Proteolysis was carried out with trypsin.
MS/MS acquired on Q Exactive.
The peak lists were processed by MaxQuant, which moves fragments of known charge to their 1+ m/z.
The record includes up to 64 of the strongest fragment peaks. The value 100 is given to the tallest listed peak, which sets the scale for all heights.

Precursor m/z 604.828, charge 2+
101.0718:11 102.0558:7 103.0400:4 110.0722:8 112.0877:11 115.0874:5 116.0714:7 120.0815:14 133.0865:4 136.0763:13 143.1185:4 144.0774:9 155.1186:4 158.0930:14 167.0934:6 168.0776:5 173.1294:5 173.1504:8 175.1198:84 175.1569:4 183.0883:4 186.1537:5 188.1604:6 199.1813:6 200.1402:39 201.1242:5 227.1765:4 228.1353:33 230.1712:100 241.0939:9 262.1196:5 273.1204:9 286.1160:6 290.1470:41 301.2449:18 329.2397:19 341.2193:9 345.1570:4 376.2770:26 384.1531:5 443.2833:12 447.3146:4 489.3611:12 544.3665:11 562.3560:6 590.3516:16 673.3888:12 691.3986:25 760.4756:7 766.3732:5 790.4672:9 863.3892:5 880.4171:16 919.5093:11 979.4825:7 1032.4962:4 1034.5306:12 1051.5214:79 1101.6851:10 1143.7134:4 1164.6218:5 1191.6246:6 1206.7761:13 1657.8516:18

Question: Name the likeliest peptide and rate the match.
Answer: (+229.16)-VNFTVEDR - confident

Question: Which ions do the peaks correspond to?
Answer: Imm-E = 102.0558, Imm-R-NH3 = 112.0877, Imm-F = 120.0815, y(1)-NH3 = 158.0930, y(1) = 175.1198, cleaved tag = 230.1712, y(2)-NH3 = 273.1204, y(2) = 290.1470, a(1) = 301.2449, b(1) = 329.2397, b(2) = 443.2833, a(3) = 562.3560, b(3) = 590.3516, b(4)-H2O = 673.3888, b(4) = 691.3986, y(6) = 766.3732, b(5) = 790.4672, y(7)-NH3 = 863.3892, y(7) = 880.4171, b(6) = 919.5093, b(7) = 1034.5306

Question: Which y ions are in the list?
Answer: y1, y2, y6 and y7.

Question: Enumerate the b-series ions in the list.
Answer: b1, b2, b3, b4, b5, b6 and b7.

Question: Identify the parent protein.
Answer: Outer membrane protein assembly factor BamC (bamC, Q0KCC5), residues 321 to 328.